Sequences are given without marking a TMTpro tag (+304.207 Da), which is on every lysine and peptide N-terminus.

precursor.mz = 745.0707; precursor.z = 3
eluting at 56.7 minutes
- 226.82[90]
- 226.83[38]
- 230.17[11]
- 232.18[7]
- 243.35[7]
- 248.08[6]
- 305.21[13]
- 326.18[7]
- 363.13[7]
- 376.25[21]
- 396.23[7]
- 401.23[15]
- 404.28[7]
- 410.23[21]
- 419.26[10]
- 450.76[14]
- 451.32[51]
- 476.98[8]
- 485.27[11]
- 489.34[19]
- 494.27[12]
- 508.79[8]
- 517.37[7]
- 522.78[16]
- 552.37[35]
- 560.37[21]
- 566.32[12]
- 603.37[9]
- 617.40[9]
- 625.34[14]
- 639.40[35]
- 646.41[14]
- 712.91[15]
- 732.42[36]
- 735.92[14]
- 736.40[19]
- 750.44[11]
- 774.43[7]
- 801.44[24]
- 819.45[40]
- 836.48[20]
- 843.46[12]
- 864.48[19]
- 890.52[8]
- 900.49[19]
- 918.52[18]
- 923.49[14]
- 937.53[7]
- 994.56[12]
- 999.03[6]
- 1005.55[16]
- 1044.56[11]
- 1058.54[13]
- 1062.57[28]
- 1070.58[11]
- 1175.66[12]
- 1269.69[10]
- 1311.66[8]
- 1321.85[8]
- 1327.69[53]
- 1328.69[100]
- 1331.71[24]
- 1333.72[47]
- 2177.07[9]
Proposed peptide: AIAGDSVSGLGTGGM[+15.9949]STK
Est. probability: 0.99
Mods: oxidation on M15
Precursor mass error: -0.6 ppm
Measured neutral mass: 2232.190 Da
Order taken from the database: G11-T12, G14-M15
Ions assigned:
- 226.82[90] [unassigned]
- 226.83[38] [unassigned]
- 230.17[11] [unassigned]
- 232.18[7] [unassigned]
- 243.35[7] [unassigned]
- 248.08[6] [unassigned]
- 305.21[13] [intact tag]
- 326.18[7] [unassigned]
- 363.13[7] [TGGM[+15.9949] internal]
- 376.25[21] [b1]
- 396.23[7] [unassigned]
- 401.23[15] [unassigned]
- 404.28[7] [unassigned]
- 410.23[21] [unassigned]
- 419.26[10] [unassigned]
- 450.76[14] [unassigned]
- 451.32[51] [y1]
- 476.98[8] [unassigned]
- 485.27[11] [unassigned]
- 489.34[19] [b2]
- 494.27[12] [unassigned]
- 508.79[8] [unassigned]
- 517.37[7] [unassigned]
- 522.78[16] [unassigned]
- 552.37[35] [y2]
- 560.37[21] [b3]
- 566.32[12] [unassigned]
- 603.37[9] [unassigned]
- 617.40[9] [b4]
- 625.34[14] [unassigned]
- 639.40[35] [y3]
- 646.41[14] [unassigned]
- 712.91[15] [unassigned]
- 732.42[36] [b5]
- 735.92[14] [unassigned]
- 736.40[19] [unassigned]
- 750.44[11] [unassigned]
- 774.43[7] [unassigned]
- 801.44[24] [b6-H2O]
- 819.45[40] [b6]
- 836.48[20] [y6-CH4SO]
- 843.46[12] [y5]
- 864.48[19] [unassigned]
- 890.52[8] [a7]
- 900.49[19] [unassigned]
- 918.52[18] [b7]
- 923.49[14] [unassigned]
- 937.53[7] [y7-CH4SO]
- 994.56[12] [unassigned]
- 999.03[6] [unassigned]
- 1005.55[16] [b8]
- 1044.56[11] [b9-H2O]
- 1058.54[13] [y8]
- 1062.57[28] [b9]
- 1070.58[11] [unassigned]
- 1175.66[12] [b10]
- 1269.69[10] [unassigned]
- 1311.66[8] [unassigned]
- 1321.85[8] [unassigned]
- 1327.69[53] [unassigned]
- 1328.69[100] [unassigned]
- 1331.71[24] [unassigned]
- 1333.72[47] [b12]
- 2177.07[9] [unassigned]

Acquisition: The proteins were cleaved with trypsin. The data come from Orbitrap Fusion Lumos.